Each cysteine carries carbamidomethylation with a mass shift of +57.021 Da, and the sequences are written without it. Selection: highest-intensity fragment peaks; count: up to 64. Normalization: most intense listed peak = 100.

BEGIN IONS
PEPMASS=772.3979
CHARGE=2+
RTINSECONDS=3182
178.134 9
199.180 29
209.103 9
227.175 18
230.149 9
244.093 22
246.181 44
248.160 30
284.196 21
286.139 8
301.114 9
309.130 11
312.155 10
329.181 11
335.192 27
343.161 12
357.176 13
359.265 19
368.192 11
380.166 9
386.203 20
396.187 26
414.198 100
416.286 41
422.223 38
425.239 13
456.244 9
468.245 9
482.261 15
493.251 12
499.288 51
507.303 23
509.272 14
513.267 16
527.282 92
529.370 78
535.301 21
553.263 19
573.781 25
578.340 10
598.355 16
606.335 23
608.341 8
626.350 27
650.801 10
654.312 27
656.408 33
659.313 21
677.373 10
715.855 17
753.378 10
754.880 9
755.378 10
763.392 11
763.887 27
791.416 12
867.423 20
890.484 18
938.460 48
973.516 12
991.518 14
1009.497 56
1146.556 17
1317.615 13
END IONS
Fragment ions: y2 248.16 | y3 335.19 | y4 422.22 | y5 553.26 | y6 654.31 | y7 753.38 | y8 867.42 | y9 938.46 | y10 1009.50 | y11 1146.56 | y11++ 573.78 | y13 1317.62 | y13++ 659.31 | y14++ 715.86 | b2 227.18 | b3 284.20 | b5 535.30 | b6 606.34 | b7 677.37 | b8 791.42 | b9 890.48 | y2-H2O 230.15 | y7-H2O++ 368.19 | y13-NH3++ 650.80 | b10-H2O 973.52 | a2 199.18 | a5 507.30 | a6 578.34 | precursor-H2O++ 763.39 | precursor-NH3++ 763.89 | HA internal 209.10 | GNH internal 309.13 | GNHA internal 380.17 | ANVT internal 386.20
Likeliest peptide: LLGNHAANVTMSSTK
Match confidence: confident, 99%
Molecular formula: C64H110N20O22S | Monoisotopic mass: 1542.7824 Da | Matched intensity: 48% | Cleavages seen: 13 of 14 | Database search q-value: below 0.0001 | Protein: 3-oxoacyl-[acyl-carrier-protein] synthase 2 (fabF, Q5LR60) | Location: 330-344 | Organism: Ruegeria pomeroyi

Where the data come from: The study's record names Alteromonas macleodii and Ruegeria pomeroyi DSS-3. Recorded for this sample: strain: DSS-3; material: cells; medium: acetate. Digestion was done with trypsin. MS used: Orbitrap Fusion.